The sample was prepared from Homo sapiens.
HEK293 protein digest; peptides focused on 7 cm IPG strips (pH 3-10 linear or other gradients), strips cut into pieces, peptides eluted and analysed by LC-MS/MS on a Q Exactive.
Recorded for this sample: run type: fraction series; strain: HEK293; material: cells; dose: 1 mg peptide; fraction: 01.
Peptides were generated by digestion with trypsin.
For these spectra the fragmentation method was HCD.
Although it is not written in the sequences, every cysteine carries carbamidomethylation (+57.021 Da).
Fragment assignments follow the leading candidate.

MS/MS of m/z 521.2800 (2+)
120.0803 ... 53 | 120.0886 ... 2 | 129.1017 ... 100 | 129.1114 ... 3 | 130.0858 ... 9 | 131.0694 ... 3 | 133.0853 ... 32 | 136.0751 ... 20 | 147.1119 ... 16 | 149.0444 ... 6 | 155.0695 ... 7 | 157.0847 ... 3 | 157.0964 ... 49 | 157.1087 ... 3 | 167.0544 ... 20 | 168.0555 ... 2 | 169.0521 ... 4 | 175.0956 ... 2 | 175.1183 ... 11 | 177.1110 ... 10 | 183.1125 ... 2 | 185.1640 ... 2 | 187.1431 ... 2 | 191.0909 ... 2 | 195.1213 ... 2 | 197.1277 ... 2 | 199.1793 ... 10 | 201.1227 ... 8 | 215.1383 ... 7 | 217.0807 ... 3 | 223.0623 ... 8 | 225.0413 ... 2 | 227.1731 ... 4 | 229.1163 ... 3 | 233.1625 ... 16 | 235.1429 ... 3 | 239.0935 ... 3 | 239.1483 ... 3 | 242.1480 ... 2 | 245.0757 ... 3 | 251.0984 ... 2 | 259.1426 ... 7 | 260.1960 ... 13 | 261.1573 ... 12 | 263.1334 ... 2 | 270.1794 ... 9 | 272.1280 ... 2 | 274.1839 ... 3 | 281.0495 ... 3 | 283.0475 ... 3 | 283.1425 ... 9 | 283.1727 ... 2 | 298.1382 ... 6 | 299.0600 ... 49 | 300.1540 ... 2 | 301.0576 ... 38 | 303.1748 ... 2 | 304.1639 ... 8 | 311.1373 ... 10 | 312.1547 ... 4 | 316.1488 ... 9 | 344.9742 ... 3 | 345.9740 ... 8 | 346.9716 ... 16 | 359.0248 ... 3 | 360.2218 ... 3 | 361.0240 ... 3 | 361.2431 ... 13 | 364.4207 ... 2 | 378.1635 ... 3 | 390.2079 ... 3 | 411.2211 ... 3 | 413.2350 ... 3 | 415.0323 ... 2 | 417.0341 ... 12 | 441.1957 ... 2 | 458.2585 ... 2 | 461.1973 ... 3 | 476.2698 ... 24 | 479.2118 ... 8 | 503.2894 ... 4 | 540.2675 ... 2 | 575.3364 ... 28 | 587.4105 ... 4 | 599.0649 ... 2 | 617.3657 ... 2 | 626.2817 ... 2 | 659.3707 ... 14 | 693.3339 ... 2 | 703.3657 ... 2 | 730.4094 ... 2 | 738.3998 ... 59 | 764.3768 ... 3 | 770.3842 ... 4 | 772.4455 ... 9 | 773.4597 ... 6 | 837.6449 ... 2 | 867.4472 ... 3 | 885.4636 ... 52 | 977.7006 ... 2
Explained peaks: 147.1119: y1; 260.1960: y2; 361.2431: y3; 476.2698: y4; 575.3364: y5; 738.3998: y6; 885.4636: y7; 157.0964: b1; 304.1639: b2; 130.0858: y1-17; 458.2585: y4-18; 129.1017: a1; 187.1431: TL-28 internal; 197.1277: TL-18 internal; 215.1383: TL internal; 217.0807: DT internal; 283.1425: FY-28 internal; 298.1382: VDT-18 internal; 311.1373: FY internal; 316.1488: VDT internal; 378.1635: YVD internal; 479.2118: YVDT internal; 120.0803: imm F; 136.0751: imm Y
Top candidate: [+43.0058]-IFYVDTLK
How sure: 99%
Mods: carbamylation on the N-terminus
Formula: C50H76N10O14
Mass error: -8.4 ppm
Matched intensity: 53%
Bonds covered: 7 of 7
Source protein: WD repeat-containing protein 3 (WDR3, Q9UNX4)
Protein positions: 575-582
Order not fixed by the main ion series: none